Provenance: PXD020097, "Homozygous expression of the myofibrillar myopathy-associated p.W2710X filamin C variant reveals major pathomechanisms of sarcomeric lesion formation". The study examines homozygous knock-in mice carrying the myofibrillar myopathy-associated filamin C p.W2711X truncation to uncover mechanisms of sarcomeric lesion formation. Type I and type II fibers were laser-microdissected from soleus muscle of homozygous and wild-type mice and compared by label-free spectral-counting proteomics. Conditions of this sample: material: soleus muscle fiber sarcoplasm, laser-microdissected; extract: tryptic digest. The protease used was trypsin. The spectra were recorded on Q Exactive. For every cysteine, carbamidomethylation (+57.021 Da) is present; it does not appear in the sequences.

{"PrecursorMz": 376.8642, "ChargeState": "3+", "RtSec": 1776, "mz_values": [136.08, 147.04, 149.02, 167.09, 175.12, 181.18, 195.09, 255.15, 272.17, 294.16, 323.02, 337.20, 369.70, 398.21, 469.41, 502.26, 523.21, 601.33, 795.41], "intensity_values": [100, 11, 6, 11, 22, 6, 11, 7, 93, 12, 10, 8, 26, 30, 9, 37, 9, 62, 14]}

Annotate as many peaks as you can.
136.08: imm Y, 167.09: int. GH-CO, 175.12: y1, 195.09: int. GH, 255.15: y2-NH3, 272.17: y2, 294.16: int. GHV, 369.70: y6++, 398.21: y7++, 502.26: y4, 601.33: y5, 795.41: y7

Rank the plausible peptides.
YGLGHVTEPR, almost certain, 99%